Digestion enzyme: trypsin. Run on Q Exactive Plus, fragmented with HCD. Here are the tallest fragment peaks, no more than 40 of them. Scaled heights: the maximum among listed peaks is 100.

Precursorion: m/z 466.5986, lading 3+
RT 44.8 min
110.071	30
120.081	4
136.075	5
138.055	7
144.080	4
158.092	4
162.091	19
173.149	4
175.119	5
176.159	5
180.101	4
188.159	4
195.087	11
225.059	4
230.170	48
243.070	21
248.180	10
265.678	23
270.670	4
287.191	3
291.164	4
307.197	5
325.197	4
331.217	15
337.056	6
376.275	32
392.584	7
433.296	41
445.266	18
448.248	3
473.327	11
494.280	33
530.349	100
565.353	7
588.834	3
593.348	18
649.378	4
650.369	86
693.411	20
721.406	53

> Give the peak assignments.
376.275 = y1 +K[TMT6plex], 433.296 = y2 +G, 530.349 = y3 +P, 265.678 = y3(2+), 331.217 = b1 +[TMT6plex]-T, 494.280 = b2 +Y, 593.348 = b3 +V, 650.369 = b4 +G, 721.406 = b5 +A, 565.353 = a3, 693.411 = a5, 445.266 = precursor-CH4SO(3+), 136.075 = immonium Y, 230.170 = tag ion

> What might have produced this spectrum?
[TMT6plex]-TYVGAM[Oxidation]PGK[TMT6plex] (very high, 99%)

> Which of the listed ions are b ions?
b1, b2, b3, b4 and b5.

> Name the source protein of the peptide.
Lon protease homolog, mitochondrial (Lonp1, Q8CGK3), residues 553 to 561.

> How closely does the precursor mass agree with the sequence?
Referenced to the computed m/z of 466.6003, the error is -3.6 ppm.